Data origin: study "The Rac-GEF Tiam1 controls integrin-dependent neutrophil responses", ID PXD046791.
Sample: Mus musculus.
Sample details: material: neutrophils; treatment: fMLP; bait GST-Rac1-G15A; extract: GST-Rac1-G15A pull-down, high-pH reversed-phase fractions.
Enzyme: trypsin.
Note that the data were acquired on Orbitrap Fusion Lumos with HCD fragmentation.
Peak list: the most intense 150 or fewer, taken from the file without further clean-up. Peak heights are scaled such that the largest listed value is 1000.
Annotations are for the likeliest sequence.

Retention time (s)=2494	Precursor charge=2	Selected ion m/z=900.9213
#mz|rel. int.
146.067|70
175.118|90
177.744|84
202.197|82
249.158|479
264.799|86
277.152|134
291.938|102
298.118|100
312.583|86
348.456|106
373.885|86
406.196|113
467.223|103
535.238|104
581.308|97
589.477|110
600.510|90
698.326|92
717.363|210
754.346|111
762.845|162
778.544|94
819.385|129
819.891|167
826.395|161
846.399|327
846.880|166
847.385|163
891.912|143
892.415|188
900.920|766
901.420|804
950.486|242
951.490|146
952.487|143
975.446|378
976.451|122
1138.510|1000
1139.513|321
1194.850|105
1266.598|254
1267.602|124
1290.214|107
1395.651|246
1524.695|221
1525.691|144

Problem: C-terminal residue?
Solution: Arginine (R)

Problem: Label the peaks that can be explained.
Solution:
175.118 → y(1)+
249.158 → a(2)+
277.152 → b(2)+
406.196 → b(3)+
467.223 → y(3)+
535.238 → b(4)+
698.326 → y(10)++
717.363 → y(5)+
754.346 → y(11)-NH3++
762.845 → y(11)++
819.385 → y(12)++
819.891 → y(12)++ 13C
826.395 → b(6)+
846.399 → y(6)+
891.912 → parent-H2O++
892.415 → parent-NH3++
900.920 → parent++
901.420 → parent++ 13C
975.446 → y(7)+
976.451 → y(7)+ 13C
1138.510 → y(8)+
1139.513 → y(8)+ 13C
1266.598 → y(9)+
1267.602 → y(9)+ 13C
1395.651 → y(10)+
1524.695 → y(11)+
1525.691 → y(11)+ 13C

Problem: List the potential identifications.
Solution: YLEEKYEEHLYER
Assignment confidence: almost certain, 99%

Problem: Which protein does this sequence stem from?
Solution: Glutathione S-transferase class-mu 26 kDa isozyme (P08515, Schistosoma japonicum), residues 23 to 35.